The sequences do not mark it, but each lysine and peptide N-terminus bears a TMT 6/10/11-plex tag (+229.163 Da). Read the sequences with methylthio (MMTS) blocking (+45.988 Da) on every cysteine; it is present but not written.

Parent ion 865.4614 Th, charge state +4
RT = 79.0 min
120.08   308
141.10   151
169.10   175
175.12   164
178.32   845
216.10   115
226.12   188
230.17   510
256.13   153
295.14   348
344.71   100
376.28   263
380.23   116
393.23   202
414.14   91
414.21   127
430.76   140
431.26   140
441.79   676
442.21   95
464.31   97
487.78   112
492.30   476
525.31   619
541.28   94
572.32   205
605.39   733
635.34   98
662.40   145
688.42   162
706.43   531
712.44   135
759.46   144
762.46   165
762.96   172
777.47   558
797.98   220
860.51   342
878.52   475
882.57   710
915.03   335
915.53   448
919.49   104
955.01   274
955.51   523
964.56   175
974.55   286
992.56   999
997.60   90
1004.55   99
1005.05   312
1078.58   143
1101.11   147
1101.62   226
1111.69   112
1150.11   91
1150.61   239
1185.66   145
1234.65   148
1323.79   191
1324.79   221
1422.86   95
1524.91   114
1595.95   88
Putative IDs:
- YVITATNPAGSFVAY(ph)ATVNVLDKPGPVR (prob. 55%)
- YVITATNPAGS(ph)FVAYATVNVLDKPGPVR (prob. 30%)
Protein: Titin (Ttn, A2ASS6) | Position in protein: 20063-20090 | Organism: Mus musculus
Peak labels, taking the likeliest candidate: {"120.08": "imm. F", "141.10": "internal PA-CO", "169.10": "internal PA", "175.12": "y1", "216.10": "internal TN", "226.12": "internal PAG", "230.17": "whole tag", "393.23": "b1", "414.14": "internal VAY(ph)", "441.79": "y6²⁺", "464.31": "a2", "492.30": "b2", "525.31": "y5", "605.39": "b3", "662.40": "y10²⁺", "688.42": "b4-H2O", "706.43": "b4", "759.46": "b5-H2O", "762.46": "y12²⁺", "762.96": "y12²⁺+i", "777.47": "b5", "797.98": "y13²⁺", "860.51": "b6-H2O", "878.52": "b6", "882.57": "y6", "919.49": "y14²⁺", "955.01": "y15²⁺", "955.51": "y15²⁺+i", "964.56": "a7", "974.55": "b7-H2O", "992.56": "b7", "997.60": "y7", "1004.55": "y16²⁺", "1150.11": "y19²⁺", "1150.61": "y19²⁺+i", "1323.79": "y10", "1324.79": "y10+i", "1422.86": "y11"}

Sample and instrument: Material from Mus musculus was analysed. The sample: strain: C57BL/6J; material: quadriceps muscle; extract: TiO2 phosphopeptide enrichment (acetyl-lysine flow-through); sex: female; mixed groups: young, aged, aged + Corylin, pooled reference. Digestion: trypsin. The instrument was Orbitrap Fusion Lumos.